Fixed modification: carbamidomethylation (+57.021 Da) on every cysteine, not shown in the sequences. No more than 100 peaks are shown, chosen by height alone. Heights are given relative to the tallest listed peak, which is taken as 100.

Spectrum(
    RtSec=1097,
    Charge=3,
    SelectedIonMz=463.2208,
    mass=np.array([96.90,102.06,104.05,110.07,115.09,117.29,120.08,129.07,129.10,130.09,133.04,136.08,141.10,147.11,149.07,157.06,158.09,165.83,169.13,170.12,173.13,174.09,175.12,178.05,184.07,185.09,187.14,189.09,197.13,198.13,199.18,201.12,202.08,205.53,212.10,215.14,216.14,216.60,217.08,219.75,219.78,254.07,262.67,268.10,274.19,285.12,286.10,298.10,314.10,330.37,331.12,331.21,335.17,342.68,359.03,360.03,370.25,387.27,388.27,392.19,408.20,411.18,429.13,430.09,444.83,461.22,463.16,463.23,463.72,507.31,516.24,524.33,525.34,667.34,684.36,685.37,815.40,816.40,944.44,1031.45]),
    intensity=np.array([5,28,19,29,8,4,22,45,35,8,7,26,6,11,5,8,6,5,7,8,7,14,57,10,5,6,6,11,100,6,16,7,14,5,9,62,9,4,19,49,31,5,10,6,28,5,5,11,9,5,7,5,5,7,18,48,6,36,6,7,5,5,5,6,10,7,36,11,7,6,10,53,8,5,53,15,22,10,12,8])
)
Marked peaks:
y1	175.12
y2	274.19
y3	387.27
y4	524.33
y4^2+	262.67
y5	684.36
y5^2+	342.68
y6	815.40
y6^2+	408.20
y7	944.44
y8^2+	516.24
y1-17	158.09
y3-17	370.25
y4-17	507.31
y5-17	667.34
a1	102.06
a2	215.14
int. NSE	331.12
int. CHI	411.18
immonium M	104.05
immonium H	110.07
immonium C(cam)	133.04
a2 isotope	216.14
y3 isotope	388.27
y4 isotope	525.34
y5 isotope	685.37
y6 isotope	816.40
Potential peptides: {"EINSEMCHIVR": 0.99}
Molecular formula: C56H94N18O19S2 | Monoisotopic mass: 1386.6384 Da | Explained intensity: 41% | Cleavages seen: 8 of 10 | Precursor neutral mass: 1386.641 Da

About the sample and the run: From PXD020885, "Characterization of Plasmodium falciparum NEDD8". Biological source: Saccharomyces cerevisiae. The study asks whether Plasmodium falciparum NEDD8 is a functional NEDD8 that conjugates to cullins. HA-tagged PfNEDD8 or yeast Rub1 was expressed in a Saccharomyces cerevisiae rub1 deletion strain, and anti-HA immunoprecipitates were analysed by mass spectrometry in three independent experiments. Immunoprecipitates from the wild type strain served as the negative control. Sample conditions: strain: BY4741; material: anti-HA immunoprecipitate of cell lysate; genotype: rub1 deletion expressing HA-tagged yeast Rub1; treatment: anti-HA immunoprecipitation; medium: YPD; extract: in-gel tryptic digest. Protein digestion was performed with trypsin. Instrument: Q Exactive HF (fragmentation by HCD).